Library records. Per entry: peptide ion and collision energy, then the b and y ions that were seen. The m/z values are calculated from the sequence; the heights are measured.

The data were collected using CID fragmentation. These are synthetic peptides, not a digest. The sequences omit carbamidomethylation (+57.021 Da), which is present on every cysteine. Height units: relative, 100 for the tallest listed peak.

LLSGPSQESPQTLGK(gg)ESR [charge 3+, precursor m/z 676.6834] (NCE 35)
227.18	4	b2
262.15	2	y2
314.21	3	b3
345.68	2	y5(2+)
391.19	2	y3
402.22	1	y6(2+)
452.75	1	y7(2+)
565.30	6	y9(2+)
608.82	6	y10(2+)
633.33	4	y4
690.35	15	y5
737.37	1	y12(2+)
780.88	2	y13(2+)
803.44	3	y6
812.41	2	b8
829.41	18	y14(2+)
857.92	16	y15(2+)
883.95	2	b16(2+)
899.45	2	b9
901.44	100	y16(2+)
904.48	2	y7
957.98	3	y17(2+)
1129.60	1	y9

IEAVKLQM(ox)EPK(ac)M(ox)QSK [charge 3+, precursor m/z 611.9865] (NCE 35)
243.13	7	b2
314.17	2	b3
388.70	4	y6(2+)
413.24	1	b4
465.26	1	b8(2+)
509.24	2	y4
526.74	3	y8(2+)
529.78	6	b9(2+)
541.33	13	b5
578.31	5	b10(2+)
590.77	60	y9(2+)
647.31	2	y10(2+)
654.42	1	b6
679.34	2	y5
711.36	8	y11(2+)
736.88	2	b12(2+)
760.89	12	y12(2+)
776.40	6	y6
782.48	1	b7
796.41	100	y13(2+)
844.42	2	b14(2+)
860.93	19	y14(2+)
905.44	1	y7
1058.56	1	b9

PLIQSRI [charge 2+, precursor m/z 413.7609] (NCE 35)
211.14	48	b2
288.20	2	y2
308.69	3	y5(2+)
324.23	12	b3
348.21	24	b6(2+)
365.23	2	y6(2+)
375.24	16	y3
452.29	4	b4
503.29	48	y4
616.38	100	y5
729.46	14	y6

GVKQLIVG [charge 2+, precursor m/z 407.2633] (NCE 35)
157.10	4	b2
175.11	26	y2
285.19	1	b3
288.19	8	y3
320.21	8	b6(2+)
329.22	2	y6(2+)
369.75	100	b7(2+)
378.75	3	y7(2+)
401.28	1	y4
526.33	11	b5
529.33	2	y5
639.42	69	b6
657.43	10	y6

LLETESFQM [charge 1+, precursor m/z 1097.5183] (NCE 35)
356.22	3	b3
425.19	5	y3
457.27	5	b4
512.22	6	y4
586.31	18	b5
641.26	8	y5
673.34	39	b6
742.31	22	y6
820.41	57	b7
871.35	13	y7
948.47	100	b8

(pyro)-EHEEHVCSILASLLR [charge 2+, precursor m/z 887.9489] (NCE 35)
249.10	2	b2
288.20	2	y2
378.14	12	b3
401.29	3	y3
488.32	12	y4
495.69	1	b8(2+)
507.18	23	b4
552.23	3	b9(2+)
559.36	19	y5
608.77	1	b10(2+)
634.86	5	y11(2+)
644.24	50	b5
672.44	25	y6
699.38	4	y12(2+)
743.31	33	b6
744.35	9	b13(2+)
763.90	7	y13(2+)
785.52	9	y7
832.43	2	y14(2+)
872.56	23	y8
903.34	8	b7
990.37	3	b8
1032.59	100	y9
1103.46	6	b9
1131.66	49	y10
1216.54	14	b10
1268.71	32	y11
1287.58	10	b11
1374.61	2	b12
1397.76	10	y12
1487.69	1	b13
1526.80	1	y13
1600.78	4	b14

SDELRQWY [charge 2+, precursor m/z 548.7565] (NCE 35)
182.08	47	y1
203.07	13	b2
301.15	3	b5(2+)
332.11	18	b3
365.18	3	b6(2+)
368.16	82	y2
383.21	3	y5(2+)
445.19	14	b4
447.73	16	y6(2+)
458.22	87	b7(2+)
496.22	13	y3
505.24	9	y7(2+)
601.29	22	b5
652.32	33	y4
729.35	38	b6
765.40	19	y5
894.45	14	y6
915.43	100	b7